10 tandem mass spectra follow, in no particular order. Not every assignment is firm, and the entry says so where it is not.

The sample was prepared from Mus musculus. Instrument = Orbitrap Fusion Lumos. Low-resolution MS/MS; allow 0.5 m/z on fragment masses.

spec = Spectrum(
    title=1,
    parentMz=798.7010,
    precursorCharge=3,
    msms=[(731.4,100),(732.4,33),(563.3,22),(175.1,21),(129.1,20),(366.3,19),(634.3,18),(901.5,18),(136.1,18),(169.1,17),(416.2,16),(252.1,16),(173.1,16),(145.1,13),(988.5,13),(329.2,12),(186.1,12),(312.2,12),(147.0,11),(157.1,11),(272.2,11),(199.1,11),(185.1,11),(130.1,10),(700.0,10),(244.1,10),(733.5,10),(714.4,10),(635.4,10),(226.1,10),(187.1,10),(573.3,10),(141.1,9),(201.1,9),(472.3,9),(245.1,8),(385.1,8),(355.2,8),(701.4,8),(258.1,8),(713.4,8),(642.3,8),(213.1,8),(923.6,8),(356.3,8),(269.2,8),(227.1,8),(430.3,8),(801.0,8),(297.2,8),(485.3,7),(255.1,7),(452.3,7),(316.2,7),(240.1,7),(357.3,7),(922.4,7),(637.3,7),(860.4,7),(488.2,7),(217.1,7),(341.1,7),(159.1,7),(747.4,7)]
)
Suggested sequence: TANSS[+79.9663]PVHFAEGQSGLPAFSPGR (70%); TANS[+79.9663]SPVHFAEGQSGLPAFSPGR (15%)
Identified fragments for the leading candidate: y1 175.1; y3 329.2; y4 416.2; y5 563.3; y6 634.3; y7 731.4; y7²⁺ 366.3; y9 901.5; y10 988.5; b2 173.1; b14²⁺ 747.4; y1-H2O 157.1; y3-NH3 312.2; y7-H2O 713.4; y7-NH3 714.4; b3-H2O 269.2; b9-H3PO4 923.6; a2 145.1; y6 M+1 635.4; y7 M+1 732.4

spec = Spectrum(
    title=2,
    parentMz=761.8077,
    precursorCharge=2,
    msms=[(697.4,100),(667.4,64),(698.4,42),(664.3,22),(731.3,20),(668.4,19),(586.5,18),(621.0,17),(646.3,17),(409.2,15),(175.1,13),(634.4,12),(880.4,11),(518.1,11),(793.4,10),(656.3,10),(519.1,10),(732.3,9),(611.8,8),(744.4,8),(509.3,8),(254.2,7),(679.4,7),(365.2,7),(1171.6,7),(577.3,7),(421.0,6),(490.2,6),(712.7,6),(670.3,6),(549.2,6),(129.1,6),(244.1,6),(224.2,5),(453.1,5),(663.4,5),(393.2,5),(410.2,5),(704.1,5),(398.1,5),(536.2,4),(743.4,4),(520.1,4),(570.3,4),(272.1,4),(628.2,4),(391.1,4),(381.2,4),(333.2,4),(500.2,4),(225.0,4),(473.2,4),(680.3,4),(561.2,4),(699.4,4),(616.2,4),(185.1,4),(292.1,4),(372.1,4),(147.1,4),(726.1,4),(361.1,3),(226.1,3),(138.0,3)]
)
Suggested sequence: SPS[+79.9663]PGHSHGSYSSR (90%)
Identified fragments: y1 175.1; y6 656.3; y7 793.4; y8 880.4; y9²⁺ 509.3; y11 1171.6; y11²⁺ 586.5; b2 185.1; y2-H2O 244.1; y12-H3PO4²⁺ 621.0; b3-H3PO4 254.2

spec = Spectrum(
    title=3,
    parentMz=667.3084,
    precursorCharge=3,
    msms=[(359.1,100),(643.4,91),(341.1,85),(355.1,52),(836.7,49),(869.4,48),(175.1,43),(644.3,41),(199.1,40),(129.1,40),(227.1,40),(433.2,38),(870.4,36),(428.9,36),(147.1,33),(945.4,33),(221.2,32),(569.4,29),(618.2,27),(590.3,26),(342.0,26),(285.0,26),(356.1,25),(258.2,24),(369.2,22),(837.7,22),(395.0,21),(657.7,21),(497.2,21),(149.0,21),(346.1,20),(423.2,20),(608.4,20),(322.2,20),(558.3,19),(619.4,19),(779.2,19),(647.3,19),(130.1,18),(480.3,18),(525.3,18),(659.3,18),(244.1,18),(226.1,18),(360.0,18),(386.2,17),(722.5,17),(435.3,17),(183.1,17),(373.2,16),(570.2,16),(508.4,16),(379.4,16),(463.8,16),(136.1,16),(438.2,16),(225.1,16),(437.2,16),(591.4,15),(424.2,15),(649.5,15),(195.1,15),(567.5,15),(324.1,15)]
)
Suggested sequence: SSTPSHGQT[+79.9663]PAPEPISAQK (45%); SSTPS[+79.9663]HGQTPAPEPISAQK (25%); SST[+79.9663]PSHGQTPAPEPISAQK (15%)
Identified fragments for the leading candidate: y1 147.1; y3 346.1; y4 433.2; y6 643.4; y6²⁺ 322.2; y8 869.4; y8²⁺ 435.3; b2 175.1; b4 373.2; y1-H2O 129.1; b9-H2O 945.4; y2-NH3 or b3-H2O 258.2; y6 M+1 644.3

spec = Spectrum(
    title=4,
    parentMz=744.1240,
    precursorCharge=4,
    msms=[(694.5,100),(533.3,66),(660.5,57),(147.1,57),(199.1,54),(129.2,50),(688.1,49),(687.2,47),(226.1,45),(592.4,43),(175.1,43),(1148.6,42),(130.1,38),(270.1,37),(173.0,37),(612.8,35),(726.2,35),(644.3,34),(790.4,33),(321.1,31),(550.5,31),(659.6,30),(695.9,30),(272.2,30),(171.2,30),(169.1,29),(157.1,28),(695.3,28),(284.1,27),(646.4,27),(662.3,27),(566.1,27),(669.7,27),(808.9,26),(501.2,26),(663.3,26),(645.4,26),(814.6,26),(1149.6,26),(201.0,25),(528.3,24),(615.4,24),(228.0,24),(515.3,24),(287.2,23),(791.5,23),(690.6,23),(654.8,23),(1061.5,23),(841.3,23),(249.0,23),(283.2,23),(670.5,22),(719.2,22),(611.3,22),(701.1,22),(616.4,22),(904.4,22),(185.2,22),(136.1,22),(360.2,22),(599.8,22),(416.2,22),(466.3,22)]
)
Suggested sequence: no peptide assigned

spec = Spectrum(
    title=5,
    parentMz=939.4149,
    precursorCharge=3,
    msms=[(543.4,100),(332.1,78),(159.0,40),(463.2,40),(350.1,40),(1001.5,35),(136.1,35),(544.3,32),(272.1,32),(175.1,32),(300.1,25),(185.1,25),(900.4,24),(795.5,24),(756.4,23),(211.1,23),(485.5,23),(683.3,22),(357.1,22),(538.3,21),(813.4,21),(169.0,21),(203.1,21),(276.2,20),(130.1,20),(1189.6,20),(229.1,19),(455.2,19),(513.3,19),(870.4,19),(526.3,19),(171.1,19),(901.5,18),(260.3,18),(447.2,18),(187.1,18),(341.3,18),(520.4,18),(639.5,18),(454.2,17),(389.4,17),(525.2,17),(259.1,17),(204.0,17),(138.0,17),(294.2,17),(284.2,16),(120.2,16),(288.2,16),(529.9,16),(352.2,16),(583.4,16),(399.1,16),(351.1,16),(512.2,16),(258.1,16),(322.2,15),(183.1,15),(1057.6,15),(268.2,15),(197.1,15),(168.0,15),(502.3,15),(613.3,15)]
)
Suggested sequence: DSFLYSTWLDDSVSTTSGGSS[+79.9663]PGLTR (70%); DSFLYSTWLDDSVSTTSGGS[+79.9663]SPGLTR (25%)
Identified fragments for the leading candidate: y1 175.1; y2 276.2; y3 389.4; y5 543.4; y5²⁺ 272.1; b2 203.1; b3 350.1; b4 463.2; y2-NH3 259.1; y5-NH3 526.3; y8-H3PO4 756.4; y9-H3PO4 813.4; y10-H3PO4 900.4; y13-H3PO4 1189.6; b2-H2O 185.1; b3-H2O 332.1; a3 322.2; y11-H3PO4 or b19-H2O²⁺ 1001.5; immonium F 120.2; immonium Y 136.1; immonium W 159.0; y5 M+1 544.3

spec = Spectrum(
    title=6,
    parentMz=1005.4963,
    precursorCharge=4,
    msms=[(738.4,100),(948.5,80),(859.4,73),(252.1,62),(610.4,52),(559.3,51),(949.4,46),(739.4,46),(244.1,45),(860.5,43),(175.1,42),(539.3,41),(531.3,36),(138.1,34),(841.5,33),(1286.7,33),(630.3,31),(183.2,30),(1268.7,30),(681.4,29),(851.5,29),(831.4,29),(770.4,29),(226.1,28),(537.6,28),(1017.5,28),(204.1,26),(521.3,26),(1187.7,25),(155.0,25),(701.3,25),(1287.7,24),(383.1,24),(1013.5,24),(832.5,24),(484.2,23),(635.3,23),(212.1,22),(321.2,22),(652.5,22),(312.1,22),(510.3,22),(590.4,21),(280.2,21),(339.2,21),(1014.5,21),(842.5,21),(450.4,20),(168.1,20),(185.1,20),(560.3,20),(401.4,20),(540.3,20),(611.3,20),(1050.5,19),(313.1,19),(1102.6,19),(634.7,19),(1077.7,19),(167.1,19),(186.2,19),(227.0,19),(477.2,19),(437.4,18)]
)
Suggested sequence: no reliable match

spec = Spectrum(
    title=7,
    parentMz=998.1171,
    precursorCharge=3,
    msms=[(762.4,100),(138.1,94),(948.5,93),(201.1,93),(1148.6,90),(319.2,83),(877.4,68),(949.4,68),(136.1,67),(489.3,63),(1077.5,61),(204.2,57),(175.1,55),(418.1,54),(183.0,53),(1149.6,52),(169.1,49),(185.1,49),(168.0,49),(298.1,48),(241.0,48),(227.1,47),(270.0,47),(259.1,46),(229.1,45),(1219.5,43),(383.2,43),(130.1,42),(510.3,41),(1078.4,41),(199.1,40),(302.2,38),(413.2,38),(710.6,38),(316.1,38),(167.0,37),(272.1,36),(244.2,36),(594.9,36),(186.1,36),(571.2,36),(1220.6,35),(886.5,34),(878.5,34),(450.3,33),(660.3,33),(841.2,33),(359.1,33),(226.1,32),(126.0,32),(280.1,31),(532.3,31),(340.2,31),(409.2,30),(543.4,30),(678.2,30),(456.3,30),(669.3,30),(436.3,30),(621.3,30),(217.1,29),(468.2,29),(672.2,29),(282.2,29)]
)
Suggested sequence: unidentified

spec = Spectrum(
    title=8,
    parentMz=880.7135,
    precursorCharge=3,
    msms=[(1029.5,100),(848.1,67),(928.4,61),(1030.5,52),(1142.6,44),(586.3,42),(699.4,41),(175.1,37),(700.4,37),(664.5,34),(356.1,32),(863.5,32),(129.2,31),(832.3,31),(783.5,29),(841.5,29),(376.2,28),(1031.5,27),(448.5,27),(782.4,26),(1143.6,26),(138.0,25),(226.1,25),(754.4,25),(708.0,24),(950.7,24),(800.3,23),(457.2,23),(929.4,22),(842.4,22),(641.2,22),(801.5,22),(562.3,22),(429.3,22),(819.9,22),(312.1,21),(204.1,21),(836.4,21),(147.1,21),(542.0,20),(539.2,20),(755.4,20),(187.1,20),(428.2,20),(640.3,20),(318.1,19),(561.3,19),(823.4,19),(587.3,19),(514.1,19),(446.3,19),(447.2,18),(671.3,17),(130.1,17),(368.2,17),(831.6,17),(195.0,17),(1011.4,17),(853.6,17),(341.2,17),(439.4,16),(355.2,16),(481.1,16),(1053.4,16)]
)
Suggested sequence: AFHTEIS[+79.9663]SSENNTLTSSNTYNSR (40%); AFHTEISS[+79.9663]SENNTLTSSNTYNSR (35%); AFHTEISSS[+79.9663]ENNTLTSSNTYNSR (20%)
Identified fragments for the leading candidate: y1 175.1; y3 376.2; y4 539.2; y5 640.3; y6 754.4; y7 841.5; y8 928.4; y9 1029.5; y10 1142.6; b3 356.1; b4 457.2; b5 586.3; y7-H2O 823.4; y9-H2O 1011.4; b8-H3PO4²⁺ 428.2; b6 or b12²⁺ 699.4; precursor-H3PO4³⁺ 848.1; b5 M+1 587.3; y8 M+1 929.4; y9 M+1 1030.5; y10 M+1 1143.6

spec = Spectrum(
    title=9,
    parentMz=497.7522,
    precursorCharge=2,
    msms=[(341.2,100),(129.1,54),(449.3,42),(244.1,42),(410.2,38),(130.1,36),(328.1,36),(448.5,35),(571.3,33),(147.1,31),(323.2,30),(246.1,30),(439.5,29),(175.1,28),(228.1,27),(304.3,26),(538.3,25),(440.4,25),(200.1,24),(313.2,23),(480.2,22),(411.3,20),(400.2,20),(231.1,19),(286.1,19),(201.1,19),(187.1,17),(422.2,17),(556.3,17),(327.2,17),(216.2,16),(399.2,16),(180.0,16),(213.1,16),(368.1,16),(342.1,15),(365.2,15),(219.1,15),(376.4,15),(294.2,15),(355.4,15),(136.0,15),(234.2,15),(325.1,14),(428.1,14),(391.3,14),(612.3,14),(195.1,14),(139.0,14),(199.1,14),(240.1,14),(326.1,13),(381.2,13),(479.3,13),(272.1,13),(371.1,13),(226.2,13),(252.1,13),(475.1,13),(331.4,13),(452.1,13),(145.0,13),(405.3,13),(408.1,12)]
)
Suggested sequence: SGTLKS[+79.9663]PPK (95%)
Identified fragments: y1 147.1; y2 244.1; y3 341.2; b2 145.0; b3 246.1; y1-H2O 129.1; y2-H2O 226.2; y3-H2O 323.2; y4-H3PO4 410.2; y5-H3PO4 538.3; b3-H2O 228.1; b6-H3PO4 556.3; precursor-H3PO4²⁺ 448.5

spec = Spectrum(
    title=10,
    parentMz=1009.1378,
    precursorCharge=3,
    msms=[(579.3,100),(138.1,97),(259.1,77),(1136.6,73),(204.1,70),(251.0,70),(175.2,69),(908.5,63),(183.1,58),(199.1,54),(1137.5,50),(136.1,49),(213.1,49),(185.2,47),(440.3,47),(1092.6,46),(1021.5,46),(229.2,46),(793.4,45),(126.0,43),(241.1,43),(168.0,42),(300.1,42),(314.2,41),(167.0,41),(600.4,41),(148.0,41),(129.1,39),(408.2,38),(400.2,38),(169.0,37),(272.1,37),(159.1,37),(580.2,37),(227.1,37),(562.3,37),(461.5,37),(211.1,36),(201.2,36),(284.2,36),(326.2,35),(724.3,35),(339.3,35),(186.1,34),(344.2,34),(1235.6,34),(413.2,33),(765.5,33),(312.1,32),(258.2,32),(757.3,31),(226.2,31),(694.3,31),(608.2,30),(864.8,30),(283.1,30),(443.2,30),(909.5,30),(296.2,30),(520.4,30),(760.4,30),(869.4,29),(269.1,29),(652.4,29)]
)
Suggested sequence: none found